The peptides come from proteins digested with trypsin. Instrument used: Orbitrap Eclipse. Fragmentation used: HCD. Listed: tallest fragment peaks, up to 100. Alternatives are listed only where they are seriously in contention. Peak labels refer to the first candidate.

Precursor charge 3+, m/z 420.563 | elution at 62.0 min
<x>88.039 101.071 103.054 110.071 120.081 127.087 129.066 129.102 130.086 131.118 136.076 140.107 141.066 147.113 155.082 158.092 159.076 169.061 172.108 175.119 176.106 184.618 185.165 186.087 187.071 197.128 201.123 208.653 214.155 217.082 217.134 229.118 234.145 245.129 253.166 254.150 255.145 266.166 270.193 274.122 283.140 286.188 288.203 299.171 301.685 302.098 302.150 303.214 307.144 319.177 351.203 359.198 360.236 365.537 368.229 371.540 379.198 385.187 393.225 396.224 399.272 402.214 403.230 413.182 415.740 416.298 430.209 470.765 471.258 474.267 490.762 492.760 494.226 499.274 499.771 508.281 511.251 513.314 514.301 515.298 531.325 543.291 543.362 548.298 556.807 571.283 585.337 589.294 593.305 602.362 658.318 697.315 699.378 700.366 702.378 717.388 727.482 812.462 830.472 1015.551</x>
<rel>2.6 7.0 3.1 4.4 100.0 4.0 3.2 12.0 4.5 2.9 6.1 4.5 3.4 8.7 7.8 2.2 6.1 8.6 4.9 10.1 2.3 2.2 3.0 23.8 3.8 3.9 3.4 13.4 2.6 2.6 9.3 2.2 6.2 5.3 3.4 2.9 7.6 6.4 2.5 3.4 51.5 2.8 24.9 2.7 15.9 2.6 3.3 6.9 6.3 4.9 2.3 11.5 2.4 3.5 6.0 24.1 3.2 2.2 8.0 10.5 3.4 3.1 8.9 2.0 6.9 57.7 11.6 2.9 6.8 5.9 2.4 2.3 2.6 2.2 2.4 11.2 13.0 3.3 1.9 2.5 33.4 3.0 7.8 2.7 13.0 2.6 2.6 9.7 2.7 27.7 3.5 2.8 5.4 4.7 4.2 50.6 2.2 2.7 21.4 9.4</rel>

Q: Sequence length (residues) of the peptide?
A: The peptide has 11 residues.

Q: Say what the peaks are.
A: 147.113 (y1 +K); 303.214 (y2 +R); 416.298 (y3 +L); 208.653 (y3^2); 531.325 (y4 +D); 266.166 (y4^2); 602.362 (y5 +A); 301.685 (y5^2); 717.388 (y6 +N[+0.9840]); 359.198 (y6^2); 830.472 (y7 +L); 415.740 (y7^2); 1015.551 (y9 +GQ); 508.281 (y9^2); 556.807 (y10^2 +P); 371.540 (y10^3); 245.129 (b2 +FP); 302.150 (b3 +G); 430.209 (b4 +Q); 543.291 (b5 +L); 658.318 (b6 +N[+0.9840]); 129.102 (y1-H2O); 130.086 (y1-NH3); 286.188 (y2-NH3); 399.272 (y3-NH3); 513.314 (y4-H2O); 514.301 (y4-NH3); 585.337 (y5-NH3); 699.378 (y6-H2O); 700.366 (y6-NH3); 812.462 (y7-H2O); 470.765 (y8-H2O^2); 471.258 (y8-NH3^2); 499.274 (y9-H2O^2); 499.771 (y9-NH3^2); 548.298 (y10-NH3^2); 413.182 (b4-NH3); 217.134 (a2); 402.214 (a4); 515.298 (a5); 127.087 (internal PG-CO); 155.082 (internal PG); 158.092 (internal GQ-CO); 159.076 (internal N[+0.9840]A-CO); 186.087 (internal GQ); 187.071 (internal N[+0.9840]A); 201.123 (internal LN[+0.9840]-CO); 229.118 (internal LN[+0.9840]); 270.193 (internal LR); 283.140 (internal PGQ); 299.171 (internal GQL); 302.098 (internal N[+0.9840]AD); 396.224 (internal PGQL); 511.251 (internal PGQLN[+0.9840]); 88.039 (immonium D); 101.071 (immonium Q); 120.081 (immonium F)

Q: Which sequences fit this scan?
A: FPGQLN[+0.9840]ADLRK
Confidence: 99%